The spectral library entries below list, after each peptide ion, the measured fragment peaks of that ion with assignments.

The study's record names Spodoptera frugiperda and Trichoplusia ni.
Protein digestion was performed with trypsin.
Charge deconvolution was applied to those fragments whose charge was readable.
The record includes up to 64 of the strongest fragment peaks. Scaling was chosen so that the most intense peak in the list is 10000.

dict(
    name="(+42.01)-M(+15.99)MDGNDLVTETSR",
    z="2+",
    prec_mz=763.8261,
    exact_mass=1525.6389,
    mz=[190.053, 593.290, 1337.600, 1091.533, 1206.560, 692.358, 805.443, 920.474, 363.200, 1034.510, 1319.589, 533.166, 492.243, 722.204, 175.119, 516.147, 1074.510, 402.126, 162.058, 247.075, 418.143, 262.152, 304.098, 1321.582, 321.095, 219.081, 515.153, 148.043, 373.124, 470.191, 704.210, 658.223, 732.338, 628.058, 474.234, 629.233, 436.117, 372.122, 1098.743, 482.889, 193.908],
    int=[10000, 8647, 8364, 7925, 6577, 4780, 4019, 3894, 2717, 2227, 1785, 1753, 1510, 1356, 1055, 985, 835, 800, 782, 746, 719, 691, 396, 385, 380, 363, 325, 313, 306, 298, 285, 268, 259, 257, 250, 245, 244, 237, 219, 195, 187],
    ann=["b1", "y5", "y12", "y10", "y11", "y6", "y7", "y8", "y3", "y9", "y12-H2O", "", "y4", "b6", "y1", "", "y10-NH3", "internal DGND", "a1", "internal MD", "", "y2", "internal MDG", "", "b2", "internal MD-CO", "", "", "", "", "b6-H2O", "", "", "", "y4-H2O", "", "b3", "b3-CH4SO", "", "", ""]
)
Probability correct: 99%

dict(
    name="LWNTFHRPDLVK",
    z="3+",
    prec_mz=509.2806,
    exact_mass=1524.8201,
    mz=[1226.666, 1412.746, 1395.720, 141.103, 1112.623, 272.176, 1209.645, 864.501, 868.407, 1080.561, 981.494, 1167.573, 147.113, 159.092, 300.171, 1011.577, 1054.486, 1266.635, 359.265, 130.087, 187.087, 1052.565, 1237.641, 727.446, 796.431, 129.103, 571.348, 299.139, 1037.459, 1249.612, 506.298, 132.081, 246.182, 952.519, 1525.829, 1122.604, 301.130, 346.176, 1150.548, 842.406, 1266.647, 136.076, 506.793, 966.513, 839.442, 656.328, 120.081, 1094.602, 1377.705, 697.874, 626.299, 754.362, 216.099, 1141.598, 867.451, 157.098, 130.066, 185.093, 1063.532, 897.476, 712.361, 690.372, 327.137, 596.813],
    int=[10000, 7925, 3040, 2871, 2423, 2366, 2299, 2283, 2216, 2181, 1943, 1786, 1445, 1411, 1109, 1082, 1041, 873, 788, 783, 767, 764, 737, 735, 684, 666, 654, 637, 542, 527, 521, 469, 466, 421, 414, 399, 381, 379, 378, 357, 351, 348, 339, 337, 327, 319, 319, 319, 309, 301, 288, 261, 258, 258, 249, 240, 239, 233, 229, 226, 224, 206, 206, 205],
    ann=["y10", "y11", "y11-NH3", "", "y9", "a2", "y10-NH3", "y7", "", "", "", "b9", "y1", "imm W", "b2", "y8", "", "", "y3", "y1-NH3", "", "", "", "y6", "", "y1-H2O", "y5", "", "", "", "", "", "y2", "", "p", "", "internal WN", "", "b9-NH3", "", "", "", "", "", "", "", "imm F", "y9-H2O", "", "y11-H2O++", "", "", "internal NT", "", "", "", "", "", "", "", "", "b11++", "", ""]
)
Probability correct: 99%

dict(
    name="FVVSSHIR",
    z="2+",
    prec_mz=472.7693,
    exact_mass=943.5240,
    mz=[698.395, 219.149, 599.327, 120.081, 430.245, 247.144, 244.166, 797.465, 512.294, 175.119, 681.371, 456.221, 246.145, 147.113, 680.386, 227.176, 425.263, 413.217, 171.149, 288.204, 147.077, 399.236, 411.199, 524.282, 226.155, 199.144, 129.102, 582.306, 312.130, 581.321, 187.107],
    int=[10000, 4714, 4714, 2625, 1958, 1901, 1289, 995, 886, 453, 389, 362, 352, 291, 244, 239, 227, 219, 217, 181, 174, 171, 156, 152, 132, 128, 126, 117, 111, 104, 101],
    ann=["y6", "a2", "y5", "imm F", "", "b2", "", "y7", "y4", "y1", "y6-NH3", "", "", "", "y6-H2O", "", "y3", "", "internal VV-CO", "y2", "", "y7++", "internal VSSH", "", "", "internal VV", "", "y5-NH3", "internal SSH", "y5-H2O", "internal VS"]
)
Probability correct: 99%

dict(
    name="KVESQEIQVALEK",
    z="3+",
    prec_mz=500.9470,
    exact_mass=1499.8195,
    mz=[701.347, 850.418, 687.405, 559.345, 460.276, 670.377, 572.304, 136.076, 624.322, 299.138, 684.327, 389.242, 800.494, 276.156, 814.431, 214.119, 258.145, 147.113, 186.124, 129.102, 474.185, 673.349, 669.394, 299.172, 444.246, 942.488, 335.200, 357.214, 555.279, 683.336, 312.665, 327.133, 278.113, 233.165, 345.141, 644.846, 412.252, 482.257, 260.196, 627.311, 753.365, 187.107, 240.134, 130.086, 241.081, 523.287, 407.706, 740.396, 183.113, 185.128, 368.117, 929.526, 999.531, 377.182, 178.210, 227.102, 441.177, 261.159, 339.203, 242.150, 244.165, 741.374, 216.098, 199.108],
    int=[10000, 6694, 5996, 4089, 4028, 4014, 2722, 2605, 2025, 1578, 1482, 1475, 1364, 1356, 1256, 1200, 1080, 1045, 958, 956, 851, 841, 825, 818, 790, 762, 745, 716, 706, 673, 652, 650, 649, 591, 591, 565, 554, 521, 507, 497, 492, 483, 464, 441, 424, 421, 414, 412, 410, 402, 396, 394, 394, 389, 343, 251, 237, 237, 231, 227, 224, 220, 215, 211],
    ann=["b6", "", "y6", "y5", "y4", "y6-NH3", "b5", "", "", "", "", "y3", "y7", "y2", "b7", "", "y2-H2O", "y1", "", "y1-H2O", "internal ESQE", "a6", "y6-H2O", "internal QVA", "b4", "b8", "y6-H2O++", "b3", "b5-NH3", "b6-H2O", "", "", "", "", "internal ESQ", "", "", "", "", "", "", "", "", "y1-NH3", "", "", "", "", "", "internal AL", "", "y8", "", "", "", "", "", "", "b3-H2O", "internal IQ", "", "", "internal SQ", ""]
)
Probability correct: 99%